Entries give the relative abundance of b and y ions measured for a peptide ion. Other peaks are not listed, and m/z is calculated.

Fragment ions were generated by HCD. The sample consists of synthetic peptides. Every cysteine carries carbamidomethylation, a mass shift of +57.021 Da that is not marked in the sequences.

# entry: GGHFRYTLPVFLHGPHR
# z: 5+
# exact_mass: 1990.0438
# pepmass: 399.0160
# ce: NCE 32
      m/z intensité attribution
-----------------------------
  466.252      1000        y4
  302.159       966      y5++
  410.198       633      b7++
  466.741       504      b8++
  603.311       448        y5
  175.119       309        y1
  432.235       285      y7++
  409.231       261        y3
  819.390       240        b7
  358.701       151      y6++
  932.474       115        b8
  515.267       106      b9++
  359.675       102      b6++
  278.143        94      b5++
  252.109        75        b3
  716.395        59        y6
  555.279        59        b5
  863.464        59        y7
  481.770        59      y8++
  718.342        43        b6
  288.493        41     y7+++
  312.178        38        y2
  353.866        34     y9+++
  530.296        32      y9++
  233.630        31      y4++
  205.119        11      y3++
//

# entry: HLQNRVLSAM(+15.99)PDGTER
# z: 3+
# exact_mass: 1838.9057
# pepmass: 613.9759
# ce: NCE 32
      m/z intensité attribution
-----------------------------
  674.310      1000        y6
  795.389       920     y14++
  251.150       757        b2
  462.231       706        y4
  851.931       509     y15++
  175.119       408        y1
  583.809       362     b10++
  510.291       337      b9++
  474.772       232      b8++
  431.256       228      b7++
  337.659       172      y6++
  577.258       150        y5
  731.359       137     y13++
  374.714       134      b6++
  979.415       113        y9
  596.287       109     y11++
 1019.574        86        b9
  325.180        84      b5++
  689.848        81     b12++
//

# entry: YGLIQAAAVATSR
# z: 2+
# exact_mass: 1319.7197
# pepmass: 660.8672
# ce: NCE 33
      m/z intensité attribution
-----------------------------
  874.474      1000        y9
  746.416       770        y8
  334.176       618        b3
  675.378       484        y7
  221.092       325        b2
  604.341       276        y6
  987.558       234       y10
  434.236       158        y4
  533.304       129        y5
  447.260        50        b4
  363.199        50        y3
  175.119        46        y1
 1157.664        34       y12
  262.151        28        y2
  575.319        23        b5
  646.356        17        b6
  437.741        17      y9++
 1100.642        16       y11
  494.283        14     y10++
  717.393         8        b7
  788.430         7        b8
  887.499         4        b9
//

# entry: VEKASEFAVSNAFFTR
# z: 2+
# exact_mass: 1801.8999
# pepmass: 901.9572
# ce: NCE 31
      m/z intensité attribution
-----------------------------
 1159.589      1000       y10
  842.416       973        y7
 1012.521       926        y9
 1375.664       869       y12
  787.902       733     y14++
  941.484       721        y8
 1446.701       646       y13
  428.250       524        b4
 1288.632       381       y11
  755.383       194        y6
  644.325       193        b6
  229.118       179        b2
  175.119       162        y1
  570.303       146        y4
  791.393       125        b7
  515.282       120        b5
  423.235       115        y3
  862.430       113        b8
  641.341       102        y5
  357.213        91        b3
  961.499        55        b9
  852.423        47     y15++
  276.167        46        y2
 1574.796        42       y14
//

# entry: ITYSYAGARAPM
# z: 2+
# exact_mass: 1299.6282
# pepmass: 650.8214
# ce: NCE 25
      m/z intensité attribution
-----------------------------
  673.345      1000        y7
  602.308       889        y6
  923.440       606        y9
 1086.504       547       y10
  836.408       541        y8
  247.111       479        y2
  215.139       396        b2
 1054.532       272       b10
  543.755       240     y10++
  474.249       133        y4
  465.234       133        b4
 1187.551       121       y11
  545.286       110        y5
  150.058       102        y1
  983.495       101        b9
  318.148        89        y3
  576.296        76     b11++
  699.335        62        b6
  418.708        55      y8++
  378.202        47        b3
  527.769        43     b10++
  628.298        37        b5
//

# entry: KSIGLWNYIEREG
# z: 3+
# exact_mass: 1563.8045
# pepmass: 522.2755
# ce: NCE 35
      m/z intensité attribution
-----------------------------
  490.226      1000        y4
  603.310       730        y5
  499.324       376        b5
  766.373       323        y6
  799.446       195        b7
  361.183       172        y3
  880.416       133        y7
  685.403       113        b6
  386.240        68        b4
  329.218        67        b3
  962.509        51        b8
  216.134        25        b2
  302.158        24      y5++
  481.758        14      b8++
  400.227        14      b7++
  343.205        12      b6++
  181.095         8      y3++
  383.690         8      y6++
 1066.495         7        y8
  205.082         6        y2
//